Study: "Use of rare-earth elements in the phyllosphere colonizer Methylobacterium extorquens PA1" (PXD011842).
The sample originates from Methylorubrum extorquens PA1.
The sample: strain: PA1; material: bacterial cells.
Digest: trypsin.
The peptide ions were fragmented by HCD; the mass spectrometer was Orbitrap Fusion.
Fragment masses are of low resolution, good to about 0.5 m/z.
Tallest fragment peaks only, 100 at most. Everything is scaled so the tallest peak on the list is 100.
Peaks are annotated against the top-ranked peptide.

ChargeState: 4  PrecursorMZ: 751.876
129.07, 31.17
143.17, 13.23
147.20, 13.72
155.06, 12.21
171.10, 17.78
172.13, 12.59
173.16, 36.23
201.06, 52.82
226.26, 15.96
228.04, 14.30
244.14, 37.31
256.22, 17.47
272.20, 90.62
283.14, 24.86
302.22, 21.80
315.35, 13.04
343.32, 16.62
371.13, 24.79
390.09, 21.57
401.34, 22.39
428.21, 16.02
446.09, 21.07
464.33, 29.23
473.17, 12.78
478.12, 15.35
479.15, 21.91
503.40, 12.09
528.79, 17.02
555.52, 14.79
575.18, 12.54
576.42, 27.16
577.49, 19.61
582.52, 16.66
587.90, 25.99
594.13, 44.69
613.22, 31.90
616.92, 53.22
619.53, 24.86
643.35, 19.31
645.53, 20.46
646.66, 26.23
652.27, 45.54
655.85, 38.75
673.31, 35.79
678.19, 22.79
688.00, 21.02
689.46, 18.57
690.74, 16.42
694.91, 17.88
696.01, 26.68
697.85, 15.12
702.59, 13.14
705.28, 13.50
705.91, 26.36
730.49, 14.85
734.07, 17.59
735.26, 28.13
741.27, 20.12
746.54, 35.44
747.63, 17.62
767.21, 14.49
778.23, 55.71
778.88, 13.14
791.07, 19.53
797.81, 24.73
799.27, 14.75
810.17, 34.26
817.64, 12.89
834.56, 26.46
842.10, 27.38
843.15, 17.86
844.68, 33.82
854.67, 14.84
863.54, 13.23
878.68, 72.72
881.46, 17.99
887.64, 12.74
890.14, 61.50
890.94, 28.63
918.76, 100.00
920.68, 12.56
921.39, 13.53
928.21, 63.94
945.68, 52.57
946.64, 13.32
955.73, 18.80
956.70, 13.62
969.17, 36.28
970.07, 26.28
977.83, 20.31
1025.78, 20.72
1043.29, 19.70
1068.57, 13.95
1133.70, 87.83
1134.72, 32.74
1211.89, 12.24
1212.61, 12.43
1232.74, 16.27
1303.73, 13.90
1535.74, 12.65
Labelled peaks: 147.20 [y1 +K] | 244.14 [y2 +P] | 315.35 [y3 +A] | 734.07 [y14^2] | 791.07 [y15^2 +N] | 890.14 [y17^2 +PT] | 918.76 [y18^2 +G] | 969.17 [y19^2 +T] | 1025.78 [y20^2 +L] | 778.23 [y23^3 +PGQ] | 854.67 [y25^3 +TQ] | 228.04 [b2 +KV] | 673.31 [b6] | 1068.57 [b10] | 129.07 [y1-H2O]
Top candidate: KVTDTQPGQLTGPTNGPN(deam)GPRADAEWAPK
Match confidence: 55%
Other candidates: KVTDTQPGQLTGPTN(deam)GPNGPRADAEWAPK (5%); none of these (40%)
Localization is not certain.
Neutral mass: 3003.475 Da